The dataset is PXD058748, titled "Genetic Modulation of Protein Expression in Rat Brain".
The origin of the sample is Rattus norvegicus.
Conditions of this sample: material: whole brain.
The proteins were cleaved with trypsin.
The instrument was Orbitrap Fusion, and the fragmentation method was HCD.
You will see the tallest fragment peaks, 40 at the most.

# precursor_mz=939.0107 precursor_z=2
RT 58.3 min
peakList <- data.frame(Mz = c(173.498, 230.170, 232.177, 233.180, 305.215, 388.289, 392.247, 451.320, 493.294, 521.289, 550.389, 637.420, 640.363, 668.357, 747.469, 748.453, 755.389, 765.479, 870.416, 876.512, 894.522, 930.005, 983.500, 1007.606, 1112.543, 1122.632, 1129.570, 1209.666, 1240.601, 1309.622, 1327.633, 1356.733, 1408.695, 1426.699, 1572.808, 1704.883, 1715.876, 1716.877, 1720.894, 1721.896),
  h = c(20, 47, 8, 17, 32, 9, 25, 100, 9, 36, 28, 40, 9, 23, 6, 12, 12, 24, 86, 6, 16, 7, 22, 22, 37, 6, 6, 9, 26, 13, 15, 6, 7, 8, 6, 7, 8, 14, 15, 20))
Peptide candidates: {"[TMTpro]-SEFSDLEQSVK[TMTpro]": "99%"}
Modified residues: a TMTpro tag on the N-terminus and a TMTpro tag on K11 | Molecular formula: C70[13C]14H135N15[15N]4O28 | Precursor error: -0.3 ppm | Bonds covered: 10 of 10 | Residues whose order the peaks leave open: none
What each peak is:
mz,ion
451.320,y1
870.416,b5
637.420,y3
1112.543,b7
521.289,b2
305.215,tag ion
550.389,y2
1240.601,b8
392.247,b1
765.479,y4
668.357,b3
1007.606,y6
983.500,b6
894.522,y5
1327.633,b9
1309.622,b9-H2O
748.453,y4-NH3
755.389,b4
493.294,a2
640.363,a3
1209.666,y8
1426.699,b10
930.005,prec-H2O^2
1408.695,b10-H2O
1122.632,y7
1356.733,y9
876.512,y5-H2O
747.469,y4-H2O